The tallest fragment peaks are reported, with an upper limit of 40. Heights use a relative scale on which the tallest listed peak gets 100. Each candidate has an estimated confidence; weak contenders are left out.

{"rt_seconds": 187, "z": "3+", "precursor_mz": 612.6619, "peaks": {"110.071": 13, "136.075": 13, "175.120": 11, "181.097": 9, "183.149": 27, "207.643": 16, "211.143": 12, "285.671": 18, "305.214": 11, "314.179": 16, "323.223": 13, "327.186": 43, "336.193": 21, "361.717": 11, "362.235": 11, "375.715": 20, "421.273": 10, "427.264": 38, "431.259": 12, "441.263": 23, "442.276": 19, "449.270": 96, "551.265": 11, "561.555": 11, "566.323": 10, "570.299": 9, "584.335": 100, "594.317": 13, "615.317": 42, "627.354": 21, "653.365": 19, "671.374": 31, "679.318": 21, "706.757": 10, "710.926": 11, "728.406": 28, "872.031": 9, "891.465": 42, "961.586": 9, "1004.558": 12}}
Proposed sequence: (+304.21)-HAGTPLYLGATAGM(+15.99)R - near certain, 99%
Modified residues: a TMTpro tag on the N-terminus and oxidation on M14; Chemical formula: C74[13C]7H131N21[15N]2O23S; Calculated monoisotopic mass: 1834.9684 Da; Intensity explained: 41%; Cleavages seen: 7 of 14; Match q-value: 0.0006; Protein's organism: Homo sapiens; Neutral mass: 1834.964 Da; Residues the ladder does not order: A2-G3, P5-L6, Y7-L8, G9-A10, T11-M14
Labelled peaks: b4-H2O^2+ (327.19), y9-CH4SO (891.47), b4 (671.37), y8-CH4SO (728.41), b6^2+ (441.26), y7 (679.32), b4^2+ (336.19), b5-H2O^2+ (375.72), b4-H2O (653.37), b1 (442.28), b3^2+ (285.67), imm(H) (110.07), imm(Y) (136.08), y10-CH4SO (1004.56), y5 (551.27), cleaved tag (305.21), y1 (175.12)

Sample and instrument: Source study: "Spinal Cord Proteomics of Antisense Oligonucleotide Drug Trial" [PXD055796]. Organism(s): Homo sapiens. The sample: run type: fraction series; material: spinal cord tissue; extract: high-pH reversed-phase peptide fraction; fraction: 06. Digestion of the proteins employed trypsin. How were the spectra acquired? On Orbitrap Astral, using HCD.